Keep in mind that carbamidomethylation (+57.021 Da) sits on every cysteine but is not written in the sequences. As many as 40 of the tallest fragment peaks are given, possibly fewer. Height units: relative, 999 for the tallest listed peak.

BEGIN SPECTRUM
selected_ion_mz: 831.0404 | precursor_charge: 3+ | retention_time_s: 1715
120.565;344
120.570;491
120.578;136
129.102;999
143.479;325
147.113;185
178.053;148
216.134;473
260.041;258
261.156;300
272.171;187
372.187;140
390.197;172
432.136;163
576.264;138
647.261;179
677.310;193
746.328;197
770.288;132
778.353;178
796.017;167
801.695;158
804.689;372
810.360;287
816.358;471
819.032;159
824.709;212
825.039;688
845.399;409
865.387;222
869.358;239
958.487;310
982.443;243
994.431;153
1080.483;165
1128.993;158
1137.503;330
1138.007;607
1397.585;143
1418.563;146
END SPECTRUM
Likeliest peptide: SKDSNDVVILNSNSESTTGEENK plus an aluminium ion in place of three protons (+23.958 Da), site not determined
Estimated confidence: 0.90
Matched peaks: y1-18 at 129.10; y1 at 147.11; b2 at 216.13; y2 at 261.16; y3-18 at 372.19; y3 at 390.20; y5 at 576.26; y6 at 677.31; y14-18^2 at 746.33; b7 at 770.29; y7 at 778.35; precursor-18^3 at 825.04; y8 at 865.39; b8 at 869.36; b9 at 982.44; y9 at 994.43

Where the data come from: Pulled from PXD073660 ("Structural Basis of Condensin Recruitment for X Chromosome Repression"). Source species: Caenorhabditis elegans. Recorded for this sample: treatment: BS3 cross-linking; dose: 0.5 mM BS3; extract: in-gel trypsin digest of cross-linked bands. Proteolytic enzyme: trypsin. The spectra were recorded on Orbitrap Ascend.